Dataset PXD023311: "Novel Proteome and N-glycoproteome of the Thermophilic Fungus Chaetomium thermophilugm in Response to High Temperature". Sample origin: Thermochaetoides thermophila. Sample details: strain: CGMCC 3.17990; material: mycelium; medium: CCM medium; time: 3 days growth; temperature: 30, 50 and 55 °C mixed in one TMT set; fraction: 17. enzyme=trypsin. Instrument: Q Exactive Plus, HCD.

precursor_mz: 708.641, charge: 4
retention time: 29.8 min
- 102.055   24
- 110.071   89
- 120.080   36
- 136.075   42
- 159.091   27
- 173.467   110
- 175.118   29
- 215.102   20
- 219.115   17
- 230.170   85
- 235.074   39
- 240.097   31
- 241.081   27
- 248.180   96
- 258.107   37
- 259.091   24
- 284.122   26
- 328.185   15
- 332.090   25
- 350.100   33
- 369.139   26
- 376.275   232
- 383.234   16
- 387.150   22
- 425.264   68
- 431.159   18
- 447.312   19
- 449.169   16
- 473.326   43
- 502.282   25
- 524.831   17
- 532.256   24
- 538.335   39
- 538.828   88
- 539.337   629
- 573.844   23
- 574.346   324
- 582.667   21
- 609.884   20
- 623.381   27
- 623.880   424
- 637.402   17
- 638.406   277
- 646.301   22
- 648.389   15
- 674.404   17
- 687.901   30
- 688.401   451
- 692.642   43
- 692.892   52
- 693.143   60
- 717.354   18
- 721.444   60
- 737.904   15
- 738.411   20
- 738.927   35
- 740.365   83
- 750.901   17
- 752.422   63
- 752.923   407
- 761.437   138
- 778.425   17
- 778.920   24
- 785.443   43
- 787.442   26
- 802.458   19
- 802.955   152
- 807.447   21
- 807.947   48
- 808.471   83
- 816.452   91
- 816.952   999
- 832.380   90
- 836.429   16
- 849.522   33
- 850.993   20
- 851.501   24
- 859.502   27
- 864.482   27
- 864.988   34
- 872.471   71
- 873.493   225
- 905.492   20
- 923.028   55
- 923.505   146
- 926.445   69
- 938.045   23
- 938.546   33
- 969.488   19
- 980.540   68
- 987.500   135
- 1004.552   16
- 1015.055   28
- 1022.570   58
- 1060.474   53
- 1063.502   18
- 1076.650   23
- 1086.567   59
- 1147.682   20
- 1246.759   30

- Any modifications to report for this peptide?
  Yes, a TMT 6/10/11-plex tag on the N-terminus, a TMT 6/10/11-plex tag on K2, oxidation on M16 and a TMT 6/10/11-plex tag on K19.

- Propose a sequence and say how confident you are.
  [TMT6plex]-FK[TMT6plex]DAGVAVEEQIVDSM[Oxidation]VYK[TMT6plex]
Assignment confidence: near certain

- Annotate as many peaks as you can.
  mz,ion
102.055,immonium E
120.080,immonium F
136.075,immonium Y
215.102,int(VD)
230.170,whole tag
235.074,int(SM[Oxidation])
240.097,int(EQ-H2O)
241.081,int(EE-H2O)
258.107,int(EQ)
259.091,int(EE)
328.185,int(IVD)
332.090,int(DSM[Oxidation]-H2O)
350.100,int(DSM[Oxidation])
369.139,int(EEQ-H2O)
376.275,y1
387.150,int(EEQ)
425.264,b3(2+)
449.169,int(VDSM[Oxidation])
538.828,b6(2+)
539.337,y2
574.346,b7(2+)
623.880,b8(2+)
638.406,y3
688.401,b9(2+)
692.642,parent-CH4SO(4+)
692.892,parent-CH4SO(4+) 13C
693.143,parent-CH4SO(4+) 13C2
721.444,y4-CH4SO
752.923,b10(2+)
785.443,y4
807.947,b11-H2O(2+)
808.471,y5-CH4SO
816.952,b11(2+)
849.522,b3
864.482,b12-H2O(2+)
864.988,b12-NH3(2+)
872.471,y5
873.493,b12(2+)
923.028,b13(2+)
923.505,y6-CH4SO
969.488,y6-H2O
980.540,b14(2+)
987.500,y6
1015.055,b15-H2O(2+)
1022.570,y7-CH4SO
1076.650,b6
1086.567,y7
1147.682,b7
1246.759,b8

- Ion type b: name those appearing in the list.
  b3, b6, b7, b8, b9, b10, b11, b12, b13 and b14.

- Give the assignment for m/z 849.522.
  m/z: 849.522 | Ion: b3 | Description: the first 3 residues (FKD), charge 1+

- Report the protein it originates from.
  homoisocitrate dehydrogenase (CTHT_0055150, G0SBX6, Chaetomium thermophilum), residues 218 to 236.

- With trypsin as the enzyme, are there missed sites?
  Missed cleavages: 1; C-terminal to K2.